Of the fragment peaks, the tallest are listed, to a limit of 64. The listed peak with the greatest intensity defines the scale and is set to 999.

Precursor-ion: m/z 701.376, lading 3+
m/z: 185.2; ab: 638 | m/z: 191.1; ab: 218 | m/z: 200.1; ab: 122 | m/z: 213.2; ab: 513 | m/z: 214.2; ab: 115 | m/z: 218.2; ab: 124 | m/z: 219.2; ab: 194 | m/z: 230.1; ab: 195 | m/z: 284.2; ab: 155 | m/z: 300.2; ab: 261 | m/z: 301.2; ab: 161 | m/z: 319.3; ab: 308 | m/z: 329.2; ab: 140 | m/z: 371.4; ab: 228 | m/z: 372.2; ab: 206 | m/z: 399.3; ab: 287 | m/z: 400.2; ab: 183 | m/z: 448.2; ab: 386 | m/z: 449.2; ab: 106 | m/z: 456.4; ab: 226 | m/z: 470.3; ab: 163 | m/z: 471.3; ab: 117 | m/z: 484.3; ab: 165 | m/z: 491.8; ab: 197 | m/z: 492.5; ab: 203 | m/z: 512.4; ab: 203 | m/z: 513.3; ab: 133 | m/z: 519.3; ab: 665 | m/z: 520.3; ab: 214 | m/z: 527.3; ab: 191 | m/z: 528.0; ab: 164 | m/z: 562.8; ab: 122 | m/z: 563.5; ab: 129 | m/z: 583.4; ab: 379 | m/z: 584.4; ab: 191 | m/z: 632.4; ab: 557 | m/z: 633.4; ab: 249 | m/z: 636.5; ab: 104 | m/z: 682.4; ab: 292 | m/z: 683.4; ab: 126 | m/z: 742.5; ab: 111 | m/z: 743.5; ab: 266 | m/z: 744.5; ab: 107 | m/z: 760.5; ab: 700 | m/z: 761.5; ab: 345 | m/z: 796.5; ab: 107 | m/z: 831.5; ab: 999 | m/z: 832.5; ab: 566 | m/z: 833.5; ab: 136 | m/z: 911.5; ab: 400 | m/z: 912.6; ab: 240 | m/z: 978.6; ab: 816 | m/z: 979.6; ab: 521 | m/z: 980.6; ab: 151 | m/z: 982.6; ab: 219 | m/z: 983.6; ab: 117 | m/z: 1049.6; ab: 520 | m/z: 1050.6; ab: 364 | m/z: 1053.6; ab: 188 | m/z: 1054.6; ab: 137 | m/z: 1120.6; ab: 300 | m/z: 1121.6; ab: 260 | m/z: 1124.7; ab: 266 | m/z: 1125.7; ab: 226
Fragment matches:
a2 185.2
b2 213.2
y2 218.2
b3 284.2
y3 319.3
b4 399.3
y4 448.2
y4 M+1 449.2
b10(2+) 491.8
b5 512.4
y5 519.3
y5 M+1 520.3
b11(2+) 527.3
b12(2+) 562.8
b6 583.4
b6 M+1 584.4
y6 632.4
y6 M+1 633.4
b13(2+) 636.5
b7 682.4
b7 M+1 683.4
y7-H2O 742.5
y7 760.5
y7 M+1 761.5
b8 796.5
y8 831.5
y8 M+1 832.5
b9 911.5
b9 M+1 912.6
y9 978.6
y9 M+1 979.6
b10 982.6
b10 M+1 983.6
y10 1049.6
y10 M+1 1050.6
b11 1053.6
b11 M+1 1054.6
y11 1120.6
y11 M+1 1121.6
b12 1124.7
b12 M+1 1125.7
Candidate: VLADLAVNDAAAFAQLAETAK
Assignment confidence: high
Lower-ranked matches: none found
Molecular formula: C93H152N24O31
Bonds covered: 18 of 20
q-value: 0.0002
Protein match: Large ribosomal subunit protein bL20 (rplT, B8I169)
Taxon: Ruminiclostridium cellulolyticum
Precursor neutral mass: 2101.106 Da
Order taken from the database: V1-L2, A20-K21

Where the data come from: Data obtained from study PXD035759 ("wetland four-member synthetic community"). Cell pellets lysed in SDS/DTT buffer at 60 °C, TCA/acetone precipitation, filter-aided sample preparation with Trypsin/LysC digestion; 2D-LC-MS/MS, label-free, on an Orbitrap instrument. The sample: organism: Ruminiclostridium cellulolyticum + Desulfovibrio vulgaris + Methanospirillum hungatei + Methanosaeta concilii; strain: H10 + Hildenborough + JF-1 + GP6; material: cells (quad-culture cell pellet); medium: modified VM medium with 10 g/L cellulose. Digestion of the proteins employed trypsin. The instrument in this experiment was LTQ Orbitrap Elite; ions were fragmented by HCD. Low-resolution MS/MS; allow 0.5 m/z on fragment masses.